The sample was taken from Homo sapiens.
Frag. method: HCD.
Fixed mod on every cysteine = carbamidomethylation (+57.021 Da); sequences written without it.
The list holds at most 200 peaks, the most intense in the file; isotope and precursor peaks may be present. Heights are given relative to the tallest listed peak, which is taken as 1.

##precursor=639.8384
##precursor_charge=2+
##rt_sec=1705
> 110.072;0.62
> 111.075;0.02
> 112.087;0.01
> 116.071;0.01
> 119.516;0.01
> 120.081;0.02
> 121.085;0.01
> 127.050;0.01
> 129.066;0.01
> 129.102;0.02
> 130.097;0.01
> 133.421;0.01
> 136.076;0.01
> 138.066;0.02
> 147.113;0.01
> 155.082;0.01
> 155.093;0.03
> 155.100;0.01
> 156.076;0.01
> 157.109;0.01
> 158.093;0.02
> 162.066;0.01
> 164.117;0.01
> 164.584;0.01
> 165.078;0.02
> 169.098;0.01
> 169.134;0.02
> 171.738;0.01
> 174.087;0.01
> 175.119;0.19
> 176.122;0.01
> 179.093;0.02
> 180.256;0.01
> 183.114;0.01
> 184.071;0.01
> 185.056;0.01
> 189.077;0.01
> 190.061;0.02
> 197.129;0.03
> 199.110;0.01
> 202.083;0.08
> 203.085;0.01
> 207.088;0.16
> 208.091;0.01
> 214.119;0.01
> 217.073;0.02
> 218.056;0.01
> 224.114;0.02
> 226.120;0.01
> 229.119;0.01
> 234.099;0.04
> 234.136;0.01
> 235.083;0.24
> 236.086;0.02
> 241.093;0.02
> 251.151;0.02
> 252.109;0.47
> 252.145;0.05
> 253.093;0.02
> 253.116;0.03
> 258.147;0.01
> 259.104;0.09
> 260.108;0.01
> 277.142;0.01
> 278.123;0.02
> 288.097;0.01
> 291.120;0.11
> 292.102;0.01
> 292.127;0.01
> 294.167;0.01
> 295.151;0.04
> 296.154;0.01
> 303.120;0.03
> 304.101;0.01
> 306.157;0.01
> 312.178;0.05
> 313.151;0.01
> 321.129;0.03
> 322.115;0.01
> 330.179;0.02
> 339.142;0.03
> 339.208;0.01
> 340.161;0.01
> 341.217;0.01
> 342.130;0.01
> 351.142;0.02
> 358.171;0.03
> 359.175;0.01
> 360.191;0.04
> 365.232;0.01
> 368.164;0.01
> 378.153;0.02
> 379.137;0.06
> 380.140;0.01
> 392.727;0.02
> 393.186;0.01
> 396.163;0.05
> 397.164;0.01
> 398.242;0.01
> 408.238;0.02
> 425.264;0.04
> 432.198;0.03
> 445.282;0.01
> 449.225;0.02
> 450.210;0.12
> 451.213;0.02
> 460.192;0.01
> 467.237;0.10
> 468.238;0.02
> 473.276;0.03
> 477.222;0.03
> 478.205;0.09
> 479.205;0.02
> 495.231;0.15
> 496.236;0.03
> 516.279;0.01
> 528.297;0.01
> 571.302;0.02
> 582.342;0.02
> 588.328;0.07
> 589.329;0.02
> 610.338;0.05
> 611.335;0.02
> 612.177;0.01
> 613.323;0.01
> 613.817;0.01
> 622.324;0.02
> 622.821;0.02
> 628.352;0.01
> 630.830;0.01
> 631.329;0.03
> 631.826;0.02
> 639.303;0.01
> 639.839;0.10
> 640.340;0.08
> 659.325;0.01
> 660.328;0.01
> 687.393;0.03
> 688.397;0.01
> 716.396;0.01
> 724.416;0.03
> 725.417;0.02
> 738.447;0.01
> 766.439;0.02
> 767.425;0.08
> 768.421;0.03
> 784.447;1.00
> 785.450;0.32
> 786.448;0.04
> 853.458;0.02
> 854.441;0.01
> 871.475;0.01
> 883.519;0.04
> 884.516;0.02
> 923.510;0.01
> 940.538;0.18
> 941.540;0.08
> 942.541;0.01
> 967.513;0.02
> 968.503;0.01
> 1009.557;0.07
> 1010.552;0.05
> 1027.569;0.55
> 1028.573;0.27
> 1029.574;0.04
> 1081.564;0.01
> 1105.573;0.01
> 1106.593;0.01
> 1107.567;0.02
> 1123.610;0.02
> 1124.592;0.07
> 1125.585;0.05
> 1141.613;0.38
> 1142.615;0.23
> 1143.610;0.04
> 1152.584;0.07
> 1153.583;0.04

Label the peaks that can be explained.
175.119: y1+
312.178: y2+
425.264: y3+
588.328: y4+
687.393: y5+
784.447: y6+
392.727: y6++
883.519: y7+
940.538: y8+
1027.569: y9+
1141.613: y10+
252.109: b2+
339.142: b3+
396.163: b4+
495.231: b5+
157.109: y1-H2O+
158.093: y1-NH3+
294.167: y2-H2O+
295.151: y2-NH3+
408.238: y3-NH3+
767.425: y6-NH3+
923.510: y8-NH3+
1009.557: y9-H2O+
1123.610: y10-H2O+
1124.592: y10-NH3+
234.099: b2-H2O+
235.083: b2-NH3+
321.129: b3-H2O+
322.115: b3-NH3+
378.153: b4-H2O+
379.137: b4-NH3+
477.222: b5-H2O+
478.205: b5-NH3+
224.114: a2+
467.237: a5+
630.830: prec-H2O++
631.329: prec-NH3++
639.839: prec++
169.134: int VP-CO
174.087: int NS-CO
184.071: int NS-H2O
197.129: int VP
202.083: int NS
241.093: int NSG-H2O
251.151: int LH
259.104: int NSG
358.171: int NSGV
360.191: int PVY
473.276: int PVYL
610.338: int PVYLH
110.072: immonium H
112.087: immonium R-NH3
136.076: immonium Y
111.075: immonium H 13C
176.122: y1+ 13C
203.085: int NS 13C
236.086: b2-NH3+ 13C
253.116: b2+ 13C
260.108: int NSG 13C
296.154: y2-NH3+ 13C
359.175: int NSGV 13C
380.140: b4-NH3+ 13C
397.164: b4+ 13C
468.238: a5+ 13C
479.205: b5-NH3+ 13C
496.236: b5+ 13C
589.329: y4+ 13C
631.826: prec-NH3++ 13C
640.340: prec++ 13C
688.397: y5+ 13C
785.450: y6+ 13C
786.448: y6+ 13C2
884.516: y7+ 13C
941.540: y8+ 13C
942.541: y8+ 13C2
1010.552: y9-H2O+ 13C
1028.573: y9+ 13C
1029.574: y9+ 13C2
1125.585: y10-NH3+ 13C
1142.615: y10+ 13C
1143.610: y10+ 13C2

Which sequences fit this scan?
HNSGVPVYLHR (confidence 0.99)

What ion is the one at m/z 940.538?
That peak, m/z 940.538, is y8+: the last 8 residues (GVPVYLHR), charge 1+.

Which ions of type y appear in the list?
y1, y2, y3, y4, y5, y6, y7, y8, y9 and y10.